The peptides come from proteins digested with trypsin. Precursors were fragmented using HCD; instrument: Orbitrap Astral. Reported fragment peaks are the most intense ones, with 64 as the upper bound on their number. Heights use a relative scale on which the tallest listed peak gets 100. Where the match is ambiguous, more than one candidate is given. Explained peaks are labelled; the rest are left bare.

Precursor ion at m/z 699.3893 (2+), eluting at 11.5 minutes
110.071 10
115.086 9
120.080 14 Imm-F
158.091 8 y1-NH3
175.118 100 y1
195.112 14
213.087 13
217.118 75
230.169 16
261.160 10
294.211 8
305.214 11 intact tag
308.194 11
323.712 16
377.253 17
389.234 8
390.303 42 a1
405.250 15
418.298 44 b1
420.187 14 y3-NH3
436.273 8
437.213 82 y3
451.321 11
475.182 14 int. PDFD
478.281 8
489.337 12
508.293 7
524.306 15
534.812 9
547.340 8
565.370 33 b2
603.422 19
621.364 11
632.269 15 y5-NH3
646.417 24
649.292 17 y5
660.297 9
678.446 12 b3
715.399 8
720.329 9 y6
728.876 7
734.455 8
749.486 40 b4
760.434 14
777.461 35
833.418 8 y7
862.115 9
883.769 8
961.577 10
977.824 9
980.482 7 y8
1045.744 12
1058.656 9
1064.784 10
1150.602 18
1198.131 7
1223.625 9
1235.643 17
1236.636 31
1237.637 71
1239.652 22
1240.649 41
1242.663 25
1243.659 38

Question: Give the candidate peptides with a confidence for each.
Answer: (tmtpro)-LFLAPDFDR
Posterior probability: 99%